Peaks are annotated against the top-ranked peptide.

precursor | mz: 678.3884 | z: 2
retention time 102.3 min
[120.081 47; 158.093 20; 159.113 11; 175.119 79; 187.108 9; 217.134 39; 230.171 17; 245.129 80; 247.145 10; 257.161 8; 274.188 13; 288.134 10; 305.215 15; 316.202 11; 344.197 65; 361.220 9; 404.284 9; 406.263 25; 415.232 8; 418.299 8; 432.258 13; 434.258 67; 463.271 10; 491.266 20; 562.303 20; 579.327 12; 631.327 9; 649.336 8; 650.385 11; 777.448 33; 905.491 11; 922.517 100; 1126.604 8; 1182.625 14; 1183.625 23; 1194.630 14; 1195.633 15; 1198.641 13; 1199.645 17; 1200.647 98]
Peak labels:
  175.119 y1
  274.188 y2
  361.220 y3
  432.258 y4
  579.327 y5
  922.517 y8
  434.258 b1
  777.448 b4
  158.093 y1-NH3
  257.161 y2-NH3
  344.197 y3-NH3
  415.232 y4-NH3
  562.303 y5-NH3
  905.491 y8-NH3
  406.263 a1
  650.385 a3
  159.113 int SV-CO
  187.108 int SV
  217.134 int PF-CO
  245.129 int PF
  247.145 int FV
  491.266 int PFVF
  649.336 int PFVFAS
  120.081 immonium F
  305.215 whole tag
Best match: [TMTpro]-EPFVFASVR (0.99)
Modified residues: a TMTpro tag on the N-terminus
Molecular formula: C58[13C]7H99N13[15N]2O16
Precursor mass error: +3.9 ppm
Explained intensity: 73%
Backbone bonds with an ion: 6 of 8
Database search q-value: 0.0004
Protein: Neurochondrin (Ncdn, O35095)
Location: 389-397
Taxon: Rattus norvegicus
Observed mass: 1354.762 Da

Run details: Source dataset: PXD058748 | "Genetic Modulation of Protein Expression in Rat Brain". The sample comes from Rattus norvegicus. Recorded for this sample: material: whole brain. The sample was digested using trypsin. How were the spectra acquired? On Orbitrap Fusion, using HCD.